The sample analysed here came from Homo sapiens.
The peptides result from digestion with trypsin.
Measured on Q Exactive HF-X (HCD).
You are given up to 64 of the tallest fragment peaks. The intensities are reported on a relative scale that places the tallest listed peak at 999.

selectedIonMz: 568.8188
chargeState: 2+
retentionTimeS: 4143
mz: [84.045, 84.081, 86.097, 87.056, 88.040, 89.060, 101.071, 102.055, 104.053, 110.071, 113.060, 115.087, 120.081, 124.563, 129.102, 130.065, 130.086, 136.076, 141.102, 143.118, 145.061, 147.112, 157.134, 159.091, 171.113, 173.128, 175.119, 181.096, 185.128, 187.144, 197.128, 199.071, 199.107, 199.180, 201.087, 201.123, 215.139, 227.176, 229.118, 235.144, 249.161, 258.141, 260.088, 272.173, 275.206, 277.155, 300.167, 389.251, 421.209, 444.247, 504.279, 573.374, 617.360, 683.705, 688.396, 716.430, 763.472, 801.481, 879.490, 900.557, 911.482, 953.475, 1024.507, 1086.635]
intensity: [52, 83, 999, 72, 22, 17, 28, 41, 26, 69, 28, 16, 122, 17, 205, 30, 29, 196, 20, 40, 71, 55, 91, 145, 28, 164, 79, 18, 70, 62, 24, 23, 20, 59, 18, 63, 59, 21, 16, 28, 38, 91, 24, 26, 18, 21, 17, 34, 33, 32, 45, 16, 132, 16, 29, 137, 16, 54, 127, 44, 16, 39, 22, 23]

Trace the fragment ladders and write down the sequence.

The 2+ precursor at m/z 568.8188 corresponds to a neutral mass of 1135.623 Da.

y ladder as read from the C-terminus, with water plus a proton (19.018) as the base:
y1 175.119: +156.101 = R
y3 389.251: +214.132 = tentatively L/I + T, order unknown
y4 504.279: +115.028 = D
y5 617.360: +113.081 = L/I
y6 716.430: +99.070 = V
y7 879.490: +163.060 = Y
From the end of the y ladder to the whole peptide (MH+): 257.14 = tentatively E + K, or R + T, order unknown

b series, read from the N-terminus, beginning at a proton (1.007):
b2 145.061: +144.054 = tentatively G + S, order unknown
b3 258.141: +113.080 = L/I
b4 421.209: +163.068 = Y

Combined: [144.054 Da]LYVLD[214.132 Da]R. These steps give only the mass of each gap. Any L could be I.

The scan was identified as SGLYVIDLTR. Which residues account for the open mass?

SG accounts for the 144.054 gap (calc. 144.053).
LT accounts for the 214.132 gap (calc. 214.132).
Total: 1135.624 Da calculated, 1135.623 Da from the precursor.

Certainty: 99%
Fragment annotation: 86.097 is imm L/I, 88.040 is imm D, 136.076 is imm Y, 143.118 is GL-CO internal, 145.061 is b2+, 171.113 is GL internal, 175.119 is y1+, 187.144 is LT-CO internal, 197.128 is LT-H2O internal, 201.123 is ID-CO internal, 215.139 is LT internal, 229.118 is ID internal, 249.161 is LY-CO internal, 258.141 is b3+, 277.155 is LY internal, 389.251 is y3+, 421.209 is b4+, 504.279 is y4+, 617.360 is y5+, 716.430 is y6+, 879.490 is y7+